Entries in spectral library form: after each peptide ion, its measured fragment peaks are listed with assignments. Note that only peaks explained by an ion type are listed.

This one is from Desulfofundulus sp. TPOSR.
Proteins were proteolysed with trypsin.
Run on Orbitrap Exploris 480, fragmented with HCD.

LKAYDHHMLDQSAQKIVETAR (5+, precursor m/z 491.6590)
101.0713	14	Imm-Q
102.0558	8	Imm-E
110.0721	5	Imm-H
136.0762	100	Imm-Y
175.1196	19	y1
242.1893	5	b2
347.2043	12	y3
408.8708	5	b10^3+
433.2229	5	b7^2+
463.7811	6	y8-18^2+
464.2734	7	y8-17^2+
476.2458	21	y4
498.7427	9	b8^2+
508.3033	6	y9^2+
551.8153	12	y10^2+
575.3176	22	y5
612.7956	13	b10^2+
688.4019	18	y6
816.5037	6	y7
Confidence in the match: 99%

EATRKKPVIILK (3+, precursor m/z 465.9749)
102.0552	16	a1
129.1028	100	y1-18
130.0870	38	y1-17
147.1137	58	y1
169.1340	19	internal PV-28
173.0933	25	a2
197.1292	18	internal PV
260.1992	24	y2
310.2148	18	internal PVI
341.7478	27	y6^2+
348.7129	79	b6-18^2+
357.7191	20	b6^2+
373.2831	11	y3
422.9627	9	y11^3+
423.2959	16	internal PVII
446.7744	10	b8-18^2+
455.7791	16	b8^2+
459.9702	65	p-18^3+
486.3665	20	y4
503.3148	30	b9-18^2+
512.3206	36	b9^2+
514.3497	11	internal TRKK
559.8546	35	b10-18^2+
568.3235	21	b5-18
568.8632	27	b10^2+
585.4403	10	y5
586.3369	22	b5
598.4200	22	y10^2+
625.4070	26	b11^2+
682.4908	49	y6
696.4216	18	b6-18
714.4330	32	b6
Confidence in the match: 99%

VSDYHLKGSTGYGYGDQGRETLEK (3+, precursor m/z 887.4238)
110.0721	16	Imm-H
129.1031	29	y1-18
130.0873	22	y1-17
136.0771	21	Imm-Y
147.1135	44	y1
258.1471	17	y2-18
276.1576	21	y2
301.1316	9	internal YH
302.1349	16	b3
480.7621	42	y8^2+
490.2885	12	y4
566.7884	14	y10^2+
574.2680	33	a5
602.2599	57	b5
676.8306	17	y12^2+
687.3518	20	a6
715.3416	55	b6
758.3583	16	y13^2+
787.0491	32	y21^3+
787.3854	70	y21^3+ isotope
825.3955	12	y22^3+
825.7333	30	y22^3+ isotope
832.4565	11	y7
837.3909	11	y15^2+
843.4429	25	b7
854.4031	30	y23^3+
881.4263	41	p-18^3+
881.7582	79	p-17^3+
909.4261	67	y17^2+
960.5247	10	y8
964.9655	11	y18-17^2+
973.4701	100	y18^2+
1021.5045	11	y19-17^2+
1030.0211	50	y19^2+
1075.5369	10	y9
1089.5331	11	y20-18^2+
1098.5370	39	y20^2+
1127.5294	11	b11-18
1132.5667	31	y10
1193.0708	17	b22^2+
1193.5686	30	b22^2+ isotope
1237.5852	11	y22^2+
1249.0612	9	b23-17^2+
1257.5947	19	b23^2+
1352.6461	17	y12
1700.7701	10	b16
Confidence in the match: 90%

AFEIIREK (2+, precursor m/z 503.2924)
102.0552	3	Imm-E
120.0813	46	Imm-F
129.1023	3	y1-18
130.0861	1	y1-17
147.1132	3	y1
191.1187	80	a2
219.1137	38	b2
249.1245	5	internal FE-28
258.1453	2	y2-18
277.1200	8	internal FE
329.7183	1	y5^2+
348.1568	14	b3
385.2335	13	y6-18^2+
394.2388	10	y6^2+
415.2321	1	y3-17
432.2581	11	y3
461.2395	3	b4
467.7736	27	y7^2+
494.2855	1	p-18^2+
512.3182	2	internal EIIR
528.3186	2	y4-17
545.3428	34	y4
658.4275	56	y5
730.4222	2	b6
769.4630	10	y6-18
787.4706	100	y6
934.5418	7	y7
Confidence in the match: 99%

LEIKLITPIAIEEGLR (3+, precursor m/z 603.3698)
102.0556	4	Imm-E
157.1345	12	internal IA-28
175.1202	11	y1
183.1501	19	internal PI-28
185.1292	4	internal IA
211.1453	8	internal PI
215.1401	18	a2
242.1860	4	internal IK
243.1355	21	b2
282.1801	5	internal PIA
345.2264	17	y3
356.2181	3	b3
397.2648	3	b7-18^2+
445.7896	5	b8-18^2+
454.7958	17	b8^2+
456.3199	6	a4
474.2684	33	y4
484.3152	5	b4
499.2905	9	y9^2+
511.3416	3	b9^2+
569.4042	5	a5
585.3033	7	y5-18
586.2924	4	y5-17
597.4001	8	b5
710.4873	7	b6
716.3950	52	y6
787.4343	100	y7
793.5230	13	b7-18
811.5313	30	b7
900.5170	13	y8
997.5776	18	y9
1021.6663	7	b9
1092.7091	8	b10
1098.6085	4	y10
Confidence in the match: 99%

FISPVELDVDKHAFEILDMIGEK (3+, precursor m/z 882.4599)
110.0719	13	Imm-H
120.0813	47	Imm-F
129.1029	45	y1-18
233.1658	91	a2
261.1606	35	b2
333.1747	16	y3
348.1926	14	b3
413.2034	14	internal SPVE
446.2645	11	y4
577.3068	21	y5
692.3262	13	y6
790.9025	11	b14-18^2+
795.7397	42	y21^3+
872.9667	28	y15^2+
873.4624	45	y15^2+ isotope
930.4638	19	y16^2+
987.0082	28	y17^2+
1043.0315	18	y18-17^2+
1051.5292	41	y18^2+
1149.5867	48	y20^2+
1193.1096	100	y21^2+
1265.6556	14	y11
Confidence in the match: 99%